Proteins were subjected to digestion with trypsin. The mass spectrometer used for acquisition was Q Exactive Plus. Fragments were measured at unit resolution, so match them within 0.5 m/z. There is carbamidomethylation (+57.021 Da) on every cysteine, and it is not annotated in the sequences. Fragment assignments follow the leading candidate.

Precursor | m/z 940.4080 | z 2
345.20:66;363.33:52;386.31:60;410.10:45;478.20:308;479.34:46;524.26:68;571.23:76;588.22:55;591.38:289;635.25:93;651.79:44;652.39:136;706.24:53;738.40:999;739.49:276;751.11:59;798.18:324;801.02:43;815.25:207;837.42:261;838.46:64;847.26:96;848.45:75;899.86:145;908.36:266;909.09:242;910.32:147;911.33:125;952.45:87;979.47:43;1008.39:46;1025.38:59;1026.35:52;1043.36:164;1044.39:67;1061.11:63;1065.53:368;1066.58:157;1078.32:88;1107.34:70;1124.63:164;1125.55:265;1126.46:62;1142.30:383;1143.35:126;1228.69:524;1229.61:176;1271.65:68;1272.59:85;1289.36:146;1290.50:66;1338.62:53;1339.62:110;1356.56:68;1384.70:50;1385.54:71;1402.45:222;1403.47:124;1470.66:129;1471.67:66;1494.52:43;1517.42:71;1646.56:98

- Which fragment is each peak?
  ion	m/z
y3 +ESK	363.33
y4 +D	478.20
y5 +I	591.38
y6 +F	738.40
y7 +V	837.42
y8 +D	952.45
y9 +L	1065.53
y10 +Y	1228.69
y11 +Q	1356.56
y12 +N	1470.66
b3 +M[Oxidation]DM[Oxidation]	410.10
b5 +NQ	652.39
b6 +Y	815.25
b8 +LD	1043.36
b9 +V	1142.30
b10 +F	1289.36
b11 +I	1402.45
b13 +DE	1646.56
y3-H2O	345.20
y11-H2O	1338.62
y11-NH3	1339.62
b5-NH3	635.25
b6-NH3	798.18
b8-H2O	1025.38
b11-H2O	1384.70
b11-NH3	1385.54
y4 M+1	479.34
y6 M+1	739.49
y7 M+1	838.46
b8 M+1	1044.39
y9 M+1	1066.58
b9 M+1	1143.35
y10 M+1	1229.61
b10 M+1	1290.50
b11 M+1	1403.47
y12 M+1	1471.67

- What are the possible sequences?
  M[Oxidation]DM[Oxidation]NQYLDVFIDESK
How sure: confident

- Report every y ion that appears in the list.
  y3, y4, y5, y6, y7, y8, y9, y10, y11 and y12.

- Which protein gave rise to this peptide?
  Chemotaxis protein CheA (cheA, P29072), residues 1 to 15.